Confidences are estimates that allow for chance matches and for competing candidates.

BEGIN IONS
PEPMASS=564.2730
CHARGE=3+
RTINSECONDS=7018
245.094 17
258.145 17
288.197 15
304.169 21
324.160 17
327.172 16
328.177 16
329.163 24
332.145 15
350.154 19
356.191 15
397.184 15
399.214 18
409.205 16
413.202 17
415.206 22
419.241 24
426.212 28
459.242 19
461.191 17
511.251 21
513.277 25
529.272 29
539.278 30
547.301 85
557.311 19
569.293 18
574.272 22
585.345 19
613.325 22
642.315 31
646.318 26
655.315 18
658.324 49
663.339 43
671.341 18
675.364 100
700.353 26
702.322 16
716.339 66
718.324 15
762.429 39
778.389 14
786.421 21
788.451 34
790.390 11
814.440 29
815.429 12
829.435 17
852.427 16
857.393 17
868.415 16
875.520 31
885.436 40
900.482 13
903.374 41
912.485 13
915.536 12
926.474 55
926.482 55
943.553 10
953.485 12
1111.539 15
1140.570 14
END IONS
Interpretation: ANSGLSDEEIQQMIR (probable, 90%)
Chemical formula: C68H115N21O27S
Monoisotopic mass: 1689.7992 Da
Intensity explained: 23%
Bonds covered: 5 of 14
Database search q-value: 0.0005
Neutral mass: 1689.797 Da
Order not shown by the fragments: A1-E8, M13-R15
Assigned peaks: 258.145 (internal SGL) | 419.241 (y3) | 459.242 (y7 2+) | 547.301 (y4) | 658.324 (y5-NH3) | 675.364 (y5) | 788.451 (y6) | 903.374 (b9)

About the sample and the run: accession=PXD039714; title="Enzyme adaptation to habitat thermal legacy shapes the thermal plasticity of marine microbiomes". Sample details: organism: marine sediment microbial community; material: marine sediment proteome. Protease used: trypsin. Mass spectrometer: TripleTOF 5600.